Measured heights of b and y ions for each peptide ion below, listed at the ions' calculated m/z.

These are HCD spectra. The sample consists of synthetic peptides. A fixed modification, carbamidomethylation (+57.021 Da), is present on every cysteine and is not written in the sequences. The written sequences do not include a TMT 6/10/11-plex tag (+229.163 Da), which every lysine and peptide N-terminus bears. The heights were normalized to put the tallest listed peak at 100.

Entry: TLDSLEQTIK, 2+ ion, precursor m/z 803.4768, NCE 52
<pre>
(331.218,94.0) = b(1)+
(376.276,43.0) = y(1)+
(444.302,22.0) = b(2)+
(489.360,9.0) = y(2)+
(559.329,100.0) = b(3)+
(590.407,4.0) = y(3)+
(646.361,33.0) = b(4)+
(759.445,7.0) = b(5)+
(888.488,6.0) = b(6)+
</pre>

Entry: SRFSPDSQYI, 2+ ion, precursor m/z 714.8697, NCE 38
<pre>
(132.102,6.0) = y(1)+
(295.165,16.0) = y(2)+
(460.245,100.0) = b(6)++
(473.303,4.0) = b(2)+
(503.761,15.0) = b(7)++
(567.791,56.0) = b(8)++
(649.322,14.0) = b(9)++
(707.404,3.0) = b(4)+
(722.336,2.0) = y(6)+
(919.484,17.0) = b(6)+
(1006.516,10.0) = b(7)+
(1134.574,13.0) = b(8)+
</pre>

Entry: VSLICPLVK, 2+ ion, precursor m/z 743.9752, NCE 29
<pre>
(329.239,68.0) = b(1)+
(376.276,58.0) = y(1)+
(416.271,21.0) = b(2)+
(423.259,6.0) = y(5)++
(475.344,16.0) = y(2)+
(529.355,60.0) = b(3)+
(642.439,92.0) = b(4)+
(685.481,89.0) = y(4)+
(802.469,77.0) = b(5)+
(845.512,100.0) = y(5)+
(958.596,44.0) = y(6)+
(1012.606,14.0) = b(7)+
(1071.680,16.0) = y(7)+
(1111.675,39.0) = b(8)+
(1158.712,69.0) = y(8)+
</pre>

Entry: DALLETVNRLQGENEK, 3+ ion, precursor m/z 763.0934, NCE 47
<pre>
(253.163,3.0) = y(2)++
(345.197,100.0) = b(1)+
(376.276,36.0) = y(1)+
(416.234,81.0) = b(2)+
(505.318,8.0) = y(2)+
(529.318,75.0) = b(3)+
(619.361,10.0) = y(3)+
(621.356,2.0) = b(9)++
(642.402,31.0) = b(4)+
(748.404,2.0) = y(4)+
(770.438,2.0) = b(12)++
(771.445,28.0) = b(5)+
(805.425,10.0) = y(5)+
(872.493,12.0) = b(6)+
(933.484,3.0) = y(6)+
(971.561,1.0) = b(7)+
(972.042,1.0) = y(15)++
(1046.568,3.0) = y(7)+
(1085.604,2.0) = b(8)+
</pre>

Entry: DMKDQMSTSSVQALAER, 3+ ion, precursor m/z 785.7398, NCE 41
<pre>
(175.119,69.0) = y(1)+
(304.162,7.0) = y(2)+
(344.193,1.0) = y(6)++
(345.197,48.0) = b(1)+
(375.199,10.0) = y(3)+
(417.251,7.0) = b(3)++
(474.765,100.0) = b(4)++
(476.238,11.0) = b(2)+
(488.283,9.0) = y(4)+
(538.794,33.0) = b(5)++
(559.320,15.0) = y(5)+
(604.314,24.0) = b(6)++
(647.830,14.0) = b(7)++
(687.378,15.0) = y(6)+
(698.354,10.0) = b(8)++
(741.870,15.0) = b(9)++
(785.386,21.0) = b(10)++
(786.447,19.0) = y(7)+
(833.496,1.0) = b(3)+
(834.920,6.0) = b(11)++
(873.479,10.0) = y(8)+
(898.950,8.0) = b(12)++
(934.468,3.0) = b(13)++
(948.522,8.0) = b(4)+
(960.511,15.0) = y(9)+
(1006.011,3.0) = y(16)++
(1061.559,10.0) = y(10)+
(1076.581,4.0) = b(5)+
(1091.050,3.0) = b(16)++
(1148.591,18.0) = y(11)+
(1279.631,8.0) = y(12)+
(1407.690,14.0) = y(13)+
(1522.717,5.0) = y(14)+
</pre>

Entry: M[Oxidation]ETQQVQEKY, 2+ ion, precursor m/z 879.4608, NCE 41
<pre>
(377.206,15.0) = b(1)+
(506.248,11.0) = b(2)+
(539.339,100.0) = y(2)+
(607.296,6.0) = b(3)+
(668.382,53.0) = y(3)+
(735.354,6.0) = b(4)+
(796.440,64.0) = y(4)+
(863.413,8.0) = b(5)+
(895.509,35.0) = y(5)+
(962.481,3.0) = b(6)+
(1023.567,14.0) = y(6)+
(1151.626,17.0) = y(7)+
(1252.673,11.0) = y(8)+
(1381.716,9.0) = y(9)+
</pre>

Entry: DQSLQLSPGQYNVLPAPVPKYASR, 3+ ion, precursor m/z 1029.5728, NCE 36
<pre>
(175.119,3.0) = y(1)+
(333.188,1.0) = y(3)+
(345.197,5.0) = b(1)+
(473.256,4.0) = b(2)+
(475.785,8.0) = y(6)++
(496.251,2.0) = y(4)+
(573.845,12.0) = y(8)++
(609.364,2.0) = y(9)++
(657.890,29.0) = y(10)++
(673.372,15.0) = b(4)+
(714.432,8.0) = y(11)++
(801.430,36.0) = b(5)+
(902.520,1.0) = y(14)++
(914.514,37.0) = b(6)+
(950.562,12.0) = y(6)+
(966.549,2.0) = y(15)++
(1001.547,72.0) = b(7)+
(1043.586,3.0) = y(17)++
(1049.630,1.0) = y(7)+
(1087.102,1.0) = y(18)++
(1146.683,19.0) = y(8)+
(1155.621,4.0) = b(9)+
(1217.720,7.0) = y(9)+
(1283.679,9.0) = b(10)+
(1314.773,100.0) = y(10)+
(1427.857,17.0) = y(11)+
(1446.743,2.0) = b(11)+
(1526.926,3.0) = y(12)+
(1560.786,3.0) = b(12)+
(1640.969,2.0) = y(13)+
(1659.854,2.0) = b(13)+
(1772.938,1.0) = b(14)+
(1804.032,1.0) = y(14)+
</pre>

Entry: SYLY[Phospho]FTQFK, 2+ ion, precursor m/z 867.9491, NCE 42
<pre>
(317.202,100.0) = b(1)+
(376.276,67.0) = y(1)+
(450.263,3.0) = y(5)++
(480.266,94.0) = b(2)+
(523.344,49.0) = y(2)+
(593.350,69.0) = b(3)+
(651.403,19.0) = y(3)+
(752.450,21.0) = y(4)+
(836.379,28.0) = b(4)+
(899.519,15.0) = y(5)+
(983.448,9.0) = b(5)+
(1084.495,2.0) = b(6)+
(1142.548,3.0) = y(6)+
(1212.554,4.0) = b(7)+
(1255.633,2.0) = y(7)+
(1359.622,1.0) = b(8)+
(1418.696,1.0) = y(8)+
</pre>

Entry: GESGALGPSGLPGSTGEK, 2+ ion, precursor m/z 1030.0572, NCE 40
<pre>
(287.192,7.0) = b(1)+
(376.276,100.0) = y(1)+
(416.234,18.0) = b(2)+
(503.266,9.0) = b(3)+
(505.318,7.0) = y(2)+
(560.288,23.0) = b(4)+
(562.340,28.0) = y(3)+
(631.325,51.0) = b(5)+
(663.387,11.0) = y(4)+
(744.409,29.0) = b(6)+
(750.419,8.0) = y(5)+
(801.430,36.0) = b(7)+
(807.441,6.0) = y(6)+
(904.494,75.0) = y(7)+
(985.515,8.0) = b(9)+
(1042.537,14.0) = b(10)+
(1074.599,16.0) = y(9)+
(1155.621,19.0) = b(11)+
(1161.631,10.0) = y(10)+
(1258.684,47.0) = y(11)+
(1315.706,5.0) = y(12)+
(1428.790,6.0) = y(13)+
</pre>

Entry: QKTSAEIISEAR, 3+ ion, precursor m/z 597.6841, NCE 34
<pre>
(175.119,29.0) = y(1)+
(246.156,100.0) = y(2)+
(358.247,11.0) = b(2)++
(375.199,2.0) = y(3)+
(408.771,8.0) = b(3)++
(452.287,13.0) = b(4)++
(462.231,6.0) = y(4)+
(487.805,11.0) = b(5)++
(552.327,70.0) = b(6)++
(575.315,9.0) = y(5)+
(608.869,56.0) = b(7)++
(665.411,23.0) = b(8)++
(688.399,8.0) = y(6)+
(708.927,15.0) = b(9)++
(717.412,9.0) = y(11)++
(773.448,22.0) = b(10)++
(808.967,7.0) = b(11)++
(888.479,3.0) = y(8)+
(975.511,3.0) = y(9)+
(1076.558,3.0) = y(10)+
(1103.646,1.0) = b(6)+
</pre>

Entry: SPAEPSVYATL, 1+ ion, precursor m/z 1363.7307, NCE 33
<pre>
(233.150,2.0) = y(2)+
(317.202,38.0) = b(1)+
(485.292,19.0) = b(3)+
(614.335,100.0) = b(4)+
(711.387,7.0) = b(5)+
(750.403,11.0) = y(7)+
(798.419,27.0) = b(6)+
(897.488,33.0) = b(7)+
(1047.536,8.0) = y(10)+
(1060.551,26.0) = b(8)+
(1131.588,21.0) = b(9)+
(1232.636,8.0) = b(10)+
</pre>

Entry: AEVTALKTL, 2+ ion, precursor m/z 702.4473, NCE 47
<pre>
(301.207,42.0) = b(1)+
(430.250,100.0) = b(2)+
(529.318,40.0) = b(3)+
(590.407,18.0) = y(3)+
(630.366,50.0) = b(4)+
(701.403,42.0) = b(5)+
(703.492,11.0) = y(4)+
(774.529,5.0) = y(5)+
(814.487,14.0) = b(6)+
(875.576,6.0) = y(6)+
(974.645,2.0) = y(7)+
(1103.687,2.0) = y(8)+
</pre>

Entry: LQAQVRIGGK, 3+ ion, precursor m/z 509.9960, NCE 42
<pre>
(343.254,34.0) = b(1)+
(376.276,34.0) = y(1)+
(433.297,25.0) = y(2)+
(463.293,16.0) = b(6)++
(471.313,65.0) = b(2)+
(490.319,100.0) = y(3)+
(529.338,10.0) = y(8)++
(542.350,38.0) = b(3)+
(576.856,5.0) = b(9)++
(593.367,12.0) = y(9)++
(603.403,44.0) = y(4)+
(670.409,49.0) = b(4)+
(769.477,17.0) = b(5)+
</pre>

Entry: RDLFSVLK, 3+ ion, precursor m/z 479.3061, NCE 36
<pre>
(193.639,4.0) = b(1)++
(245.184,3.0) = y(2)++
(251.153,52.0) = b(2)++
(307.695,10.0) = b(3)++
(376.276,67.0) = y(1)+
(381.229,12.0) = b(4)++
(386.271,2.0) = b(1)+
(424.745,34.0) = b(5)++
(474.279,16.0) = b(6)++
(489.360,100.0) = y(2)+
(501.298,6.0) = b(2)+
(530.821,11.0) = b(7)++
(588.428,25.0) = y(3)+
(614.382,3.0) = b(3)+
(675.460,28.0) = y(4)+
(761.451,5.0) = b(4)+
(822.529,7.0) = y(5)+
(848.483,13.0) = b(5)+
(935.613,9.0) = y(6)+
(947.551,11.0) = b(6)+
(1050.640,2.0) = y(7)+
(1060.635,6.0) = b(7)+
</pre>